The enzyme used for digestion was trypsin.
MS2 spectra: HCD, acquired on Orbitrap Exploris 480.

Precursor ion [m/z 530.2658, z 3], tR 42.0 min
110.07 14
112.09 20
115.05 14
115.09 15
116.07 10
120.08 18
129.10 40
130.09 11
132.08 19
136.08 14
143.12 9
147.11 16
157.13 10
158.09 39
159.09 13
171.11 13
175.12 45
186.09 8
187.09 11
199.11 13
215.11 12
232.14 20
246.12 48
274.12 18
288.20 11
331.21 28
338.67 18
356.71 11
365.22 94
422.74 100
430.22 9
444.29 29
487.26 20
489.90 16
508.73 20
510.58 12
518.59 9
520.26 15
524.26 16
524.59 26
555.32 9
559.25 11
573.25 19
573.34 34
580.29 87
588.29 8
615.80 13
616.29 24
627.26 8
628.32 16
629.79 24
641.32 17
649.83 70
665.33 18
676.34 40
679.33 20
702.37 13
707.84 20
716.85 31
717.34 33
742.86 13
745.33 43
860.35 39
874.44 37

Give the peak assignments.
[(112.09, "imm(R-NH3)"), (158.09, "y1-NH3+"), (159.09, "imm(W)"), (175.12, "y1+"), (215.11, "y2-NH3+"), (232.14, "y2+"), (246.12, "a2+"), (274.12, "b2+"), (331.21, "y3+"), (356.71, "y6-NH3++"), (365.22, "y6++"), (422.74, "y7++"), (430.22, "b3+"), (444.29, "y4+"), (487.26, "y8++"), (508.73, "b8++"), (524.26, "prec-H2O+++"), (524.59, "prec-NH3+++"), (555.32, "y5-H2O+"), (573.25, "b9++"), (573.34, "y5+"), (580.29, "y10++"), (588.29, "a5+"), (616.29, "b5+"), (629.79, "b10++"), (649.83, "y11-NH3++"), (679.33, "b11++"), (707.84, "b12++"), (742.86, "y12-NH3++"), (745.33, "b6+"), (860.35, "b7+")]

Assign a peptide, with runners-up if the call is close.
SWRGEEDRELVGR, probability 99%

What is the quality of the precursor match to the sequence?
The computed m/z is 530.2657; the error is therefore +0.1 ppm.

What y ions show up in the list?
y1, y2, y3, y4, y5, y6, y7, y8 and y10.

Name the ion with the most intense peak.
m/z 422.74 corresponds to y7++, i.e. the last 7 residues (DRELVGR), charge 2+.

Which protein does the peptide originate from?
Pre-B-cell leukemia transcription factor-interacting protein 1 (PBXIP1, A6QLY7), residues 505 to 517.